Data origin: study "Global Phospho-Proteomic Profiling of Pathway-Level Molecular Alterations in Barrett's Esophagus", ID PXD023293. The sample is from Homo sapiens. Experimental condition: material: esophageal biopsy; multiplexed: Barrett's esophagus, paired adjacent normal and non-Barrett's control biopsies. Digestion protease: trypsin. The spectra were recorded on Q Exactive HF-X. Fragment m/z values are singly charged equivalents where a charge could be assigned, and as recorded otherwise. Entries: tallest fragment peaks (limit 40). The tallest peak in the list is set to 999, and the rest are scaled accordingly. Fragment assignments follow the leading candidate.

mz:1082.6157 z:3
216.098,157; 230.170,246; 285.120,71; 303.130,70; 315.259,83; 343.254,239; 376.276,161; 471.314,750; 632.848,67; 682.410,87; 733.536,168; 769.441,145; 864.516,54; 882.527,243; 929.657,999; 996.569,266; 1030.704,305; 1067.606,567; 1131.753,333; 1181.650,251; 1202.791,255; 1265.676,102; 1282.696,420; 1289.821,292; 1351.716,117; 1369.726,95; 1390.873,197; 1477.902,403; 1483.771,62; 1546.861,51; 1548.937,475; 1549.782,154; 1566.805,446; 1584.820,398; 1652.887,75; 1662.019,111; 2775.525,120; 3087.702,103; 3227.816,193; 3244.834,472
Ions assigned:
- y1 +K(tmt), 376.276
- y2 +K(tmt), 733.536
- y4 +PV, 929.657
- y5 +T, 1030.704
- y6 +T, 1131.753
- y7 +A, 1202.791
- y8 +S, 1289.821
- y9 +T, 1390.873
- y10 +S, 1477.902
- y11 +A, 1548.937
- y12 +I, 1662.019
- y24, 2775.525
- b1 +(tmt)-L, 343.254
- b2 +Q, 471.314
- b5 +PGG, 682.410
- b6 +S, 769.441
- b7 +L, 882.527
- b8 +N, 996.569
- b9 +A, 1067.606
- b10 +N, 1181.650
- b11 +T, 1282.696
- b12 +S, 1369.726
- b13 +N, 1483.771
- b14 +T, 1584.820
- b7-18, 864.516
- b11-17, 1265.676
- b12-18, 1351.716
- b14-18, 1566.805
- a1, 315.259
- int NT, 216.098
- int NTS-18, 285.120
- int NTS, 303.130
- tag ion, 230.170
Peptide call: (tmt)-LQPGGSLNANTSNTIASTSATTPVK(tmt)K(tmt), secure
Modified residues: a TMT 6/10/11-plex tag on the N-terminus, a TMT 6/10/11-plex tag on K25 and a TMT 6/10/11-plex tag on K26; Formula: C131[13C]12H244N35[15N]3O46; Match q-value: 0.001; From protein: Sciellin (SCEL, O95171); Position in protein: 133-158